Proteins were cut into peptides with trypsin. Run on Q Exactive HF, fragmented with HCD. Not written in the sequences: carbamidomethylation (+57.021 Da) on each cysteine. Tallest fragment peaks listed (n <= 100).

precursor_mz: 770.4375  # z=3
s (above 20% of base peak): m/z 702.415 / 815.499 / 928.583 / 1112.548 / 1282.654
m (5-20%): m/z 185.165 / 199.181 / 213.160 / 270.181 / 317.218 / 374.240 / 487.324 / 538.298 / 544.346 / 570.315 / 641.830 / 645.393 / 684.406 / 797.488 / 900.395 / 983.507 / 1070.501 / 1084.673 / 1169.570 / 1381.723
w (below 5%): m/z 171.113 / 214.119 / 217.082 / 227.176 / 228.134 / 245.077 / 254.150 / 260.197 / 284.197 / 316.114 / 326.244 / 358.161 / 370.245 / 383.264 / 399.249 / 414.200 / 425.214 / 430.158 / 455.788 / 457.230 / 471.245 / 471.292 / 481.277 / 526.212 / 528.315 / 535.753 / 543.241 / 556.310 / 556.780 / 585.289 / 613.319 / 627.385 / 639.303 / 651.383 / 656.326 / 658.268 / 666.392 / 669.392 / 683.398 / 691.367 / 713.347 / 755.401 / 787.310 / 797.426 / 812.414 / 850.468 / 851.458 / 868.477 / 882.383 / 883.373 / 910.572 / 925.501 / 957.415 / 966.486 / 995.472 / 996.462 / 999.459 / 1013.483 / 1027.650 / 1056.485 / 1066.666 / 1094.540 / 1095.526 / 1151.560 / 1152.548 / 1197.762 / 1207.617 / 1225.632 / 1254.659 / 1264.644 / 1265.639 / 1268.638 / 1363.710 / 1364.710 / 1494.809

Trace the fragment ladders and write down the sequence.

Precursor m/z = 770.4375, charge = 3+, neutral mass = 2308.291 Da.

With water plus a proton (19.018) as the starting point, the y ladder from the C-terminus reads:
y2 260.197: +241.179 = a gap, perhaps K + L/I
y3 317.218: +57.021 = G
y4 374.240: +57.022 = G
y5 487.324: +113.084 = L/I
y6 544.346: +57.022 = G
y7 645.393: +101.047 = T
y8 702.415: +57.022 = G
y9 815.499: +113.084 = L/I
y10 928.583: +113.084 = L/I
y11 1027.650: +99.067 = V
y12 1084.673: +57.023 = G
y13 1197.762: +113.089 = L/I
From: last y ion; to: whole peptide (MH+); difference: 1111.54 = a gap, left open

Start at 1.007 (a proton) and follow the b series from the N-terminus:
b2 213.160: +212.153 = a gap, perhaps L/I + V
b3 326.244: +113.084 = L/I
b5 570.315: +244.071 = a gap, perhaps D + E, or M(+15.99) + P
b6 683.398: +113.083 = L/I
b8 868.477: +185.079 = a gap, perhaps A + N, or G + Q
b9 983.507: +115.030 = D
b10 1112.548: +129.041 = E
b11 1225.632: +113.084 = L/I
b12 1282.654: +57.022 = G
b13 1381.723: +99.069 = V
b14 1494.809: +113.086 = L/I

Combined: [212.153 Da]L[244.071 Da]L[185.079 Da]DELGVLLGTGLGG[241.179 Da]. These steps give only the mass of each gap. Mass does not tell L from I, so L stands for either.

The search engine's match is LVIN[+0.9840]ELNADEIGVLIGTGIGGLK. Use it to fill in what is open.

The gap of 212.153 is LV, calculated 212.152.
The gap of 244.071 is N[+0.9840]E, calculated 244.070.
The gap of 185.079 is NA, calculated 185.080.
The gap of 241.179 is LK, calculated 241.179.
Calculated mass 2308.289 Da; observed 2308.291 Da.

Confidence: strong, 95%
Peak assignments: 260.197 (y2), 317.218 (y3), 374.240 (y4), 487.324 (y5), 544.346 (y6), 645.393 (y7), 702.415 (y8), 815.499 (y9), 928.583 (y10), 1027.650 (y11), 1084.673 (y12), 1197.762 (y13), 213.160 (b2), 326.244 (b3), 570.315 (b5), 683.398 (b6), 868.477 (b8), 983.507 (b9), 1112.548 (b10), 1225.632 (b11), 1282.654 (b12), 1381.723 (b13), 1494.809 (b14), 627.385 (y7-H2O), 684.406 (y8-H2O), 797.488 (y9-H2O), 399.249 (y9-H2O 2+), 910.572 (y10-H2O), 455.788 (y10-H2O 2+), 1066.666 (y12-H2O), 850.468 (b8-H2O), 851.458 (b8-NH3), 966.486 (b9-NH3), 1094.540 (b10-H2O), 1095.526 (b10-NH3), 1207.617 (b11-H2O), 1264.644 (b12-H2O), 1363.710 (b13-H2O), 185.165 (a2), 1254.659 (a12), 171.113 (IG internal), 199.181 (LI-CO internal), 217.082 (N[+0.9840]E-CO internal), 227.176 (LI internal), 228.134 (LN internal), 245.077 (N[+0.9840]E internal), 270.181 (IGV internal), 284.197 (LIG internal), 316.114 (ADE internal), 358.161 (IN[+0.9840]E internal), 383.264 (IGVL internal), 414.200 (LNAD internal), 430.158 (NADE internal), 457.230 (VIN[+0.9840]E internal), 471.245 (IN[+0.9840]EL internal), 1265.639 (b12-H2O M+1), 1364.710 (b13-H2O M+1)